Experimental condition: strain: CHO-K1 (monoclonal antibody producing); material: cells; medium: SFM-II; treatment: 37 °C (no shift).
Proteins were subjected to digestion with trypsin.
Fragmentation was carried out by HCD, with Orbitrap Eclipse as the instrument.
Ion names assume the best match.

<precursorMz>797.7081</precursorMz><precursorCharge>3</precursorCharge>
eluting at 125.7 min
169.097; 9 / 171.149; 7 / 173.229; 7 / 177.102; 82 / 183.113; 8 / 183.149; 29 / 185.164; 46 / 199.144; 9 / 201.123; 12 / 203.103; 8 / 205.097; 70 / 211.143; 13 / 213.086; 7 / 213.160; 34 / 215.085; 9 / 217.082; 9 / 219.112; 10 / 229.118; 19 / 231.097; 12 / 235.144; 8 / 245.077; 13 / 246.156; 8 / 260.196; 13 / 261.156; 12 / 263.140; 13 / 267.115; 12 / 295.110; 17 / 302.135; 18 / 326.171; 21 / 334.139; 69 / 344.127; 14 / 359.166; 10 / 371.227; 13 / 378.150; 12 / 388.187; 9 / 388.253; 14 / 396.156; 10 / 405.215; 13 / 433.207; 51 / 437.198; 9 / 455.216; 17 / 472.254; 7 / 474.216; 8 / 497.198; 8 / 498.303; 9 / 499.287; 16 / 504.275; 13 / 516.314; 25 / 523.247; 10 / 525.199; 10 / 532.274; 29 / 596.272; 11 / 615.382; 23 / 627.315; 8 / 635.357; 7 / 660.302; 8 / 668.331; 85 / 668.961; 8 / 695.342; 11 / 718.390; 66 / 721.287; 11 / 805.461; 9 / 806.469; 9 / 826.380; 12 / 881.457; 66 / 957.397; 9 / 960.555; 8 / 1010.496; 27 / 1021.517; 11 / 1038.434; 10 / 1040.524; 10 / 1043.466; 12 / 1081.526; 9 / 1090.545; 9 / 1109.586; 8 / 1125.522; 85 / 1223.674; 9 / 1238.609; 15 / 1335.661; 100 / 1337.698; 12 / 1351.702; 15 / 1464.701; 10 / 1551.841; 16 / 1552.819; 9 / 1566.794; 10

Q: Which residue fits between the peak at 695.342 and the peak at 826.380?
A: The residue matching the gap of 131.038 is methionine (M), residue mass 131.040.

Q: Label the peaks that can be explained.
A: 260.196 -> y2; 388.253 -> y3; 516.314 -> y4; 615.382 -> y5; 718.390 -> y6; 881.457 -> y7; 1010.496 -> y8; 1125.522 -> y9; 1238.609 -> y10; 1335.661 -> y11; 668.331 -> y11^2+; 1464.701 -> y12; 205.097 -> b2; 334.139 -> b3; 433.207 -> b4; 532.274 -> b5; 695.342 -> b6; 826.380 -> b7; 371.227 -> y3-NH3; 498.303 -> y4-H2O; 499.287 -> y4-NH3; 177.102 -> a2; 405.215 -> a4; 171.149 -> internal VV-CO; 183.149 -> internal PI-CO; 199.144 -> internal VV; 201.123 -> internal EV-CO; 203.103 -> internal TE-CO; 211.143 -> internal PI; 213.086 -> internal TE-H2O; 217.082 -> internal DE-CO; 229.118 -> internal EV; 231.097 -> internal TE; 235.144 -> internal VY-CO; 245.077 -> internal DE; 263.140 -> internal VY; 267.115 -> internal YM-CO; 295.110 -> internal YM; 326.171 -> internal PID; 378.150 -> internal YMT-H2O; 396.156 -> internal YMT; 455.216 -> internal EPID; 525.199 -> internal YMTE; 721.287 -> internal PIDEYC

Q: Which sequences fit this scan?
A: GFEVVYMTEPIDEYCVQQLK (confident)

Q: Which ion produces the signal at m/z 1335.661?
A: The peak at m/z 1335.661 comes from y11, that is, the last 11 residues (PIDEYCVQQLK), charge 1+.

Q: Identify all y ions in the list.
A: y2, y3, y4, y5, y6, y7, y8, y9, y10, y11 and y12.